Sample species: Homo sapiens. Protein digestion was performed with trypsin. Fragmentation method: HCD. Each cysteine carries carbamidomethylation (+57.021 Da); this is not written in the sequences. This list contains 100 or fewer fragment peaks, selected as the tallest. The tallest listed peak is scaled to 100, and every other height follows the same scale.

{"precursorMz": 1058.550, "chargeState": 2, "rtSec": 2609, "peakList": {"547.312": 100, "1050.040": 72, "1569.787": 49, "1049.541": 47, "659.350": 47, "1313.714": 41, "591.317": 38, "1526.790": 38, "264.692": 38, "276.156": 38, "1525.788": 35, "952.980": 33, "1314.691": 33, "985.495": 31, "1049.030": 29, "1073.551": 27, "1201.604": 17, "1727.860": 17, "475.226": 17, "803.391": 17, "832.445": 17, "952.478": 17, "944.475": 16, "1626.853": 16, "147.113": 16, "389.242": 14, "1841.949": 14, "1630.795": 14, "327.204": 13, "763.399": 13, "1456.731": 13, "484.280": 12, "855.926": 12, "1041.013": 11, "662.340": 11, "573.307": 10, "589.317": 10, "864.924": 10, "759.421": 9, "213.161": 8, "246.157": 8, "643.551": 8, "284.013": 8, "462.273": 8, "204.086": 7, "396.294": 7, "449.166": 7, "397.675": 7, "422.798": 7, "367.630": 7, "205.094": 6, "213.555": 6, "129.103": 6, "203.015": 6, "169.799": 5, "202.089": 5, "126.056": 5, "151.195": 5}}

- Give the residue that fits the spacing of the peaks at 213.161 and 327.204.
  Measured gap 114.043 versus residue mass 114.043: a match to asparagine (N).

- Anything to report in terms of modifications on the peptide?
  Negative.

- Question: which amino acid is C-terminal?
  Lysine, K.

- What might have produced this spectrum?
  IVNYTPDLPRDAVDSAIEK
Confidence: 99%

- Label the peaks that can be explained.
  547.312 -> y5; 1050.040 -> p-NH3++; 1569.787 -> b14; 1049.541 -> p-H2O++; 1313.714 -> y12; 591.317 -> b5; 1526.790 -> y14 13C; 276.156 -> y2; 1525.788 -> y14; 952.980 -> y17++ 13C; 985.495 -> b18++; 1727.860 -> b16; 803.391 -> b7; 832.445 -> y8; 952.478 -> y17++; 1626.853 -> y15; 147.113 -> y1; 389.242 -> y3; 327.204 -> b3; 763.399 -> y14++; 855.926 -> b16-NH3++; 662.340 -> y6; 573.307 -> b5-H2O; 213.161 -> b2; 129.103 -> y1-H2O

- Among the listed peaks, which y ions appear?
  y1, y2, y3, y5, y6, y8, y12, y14, y15 and y17.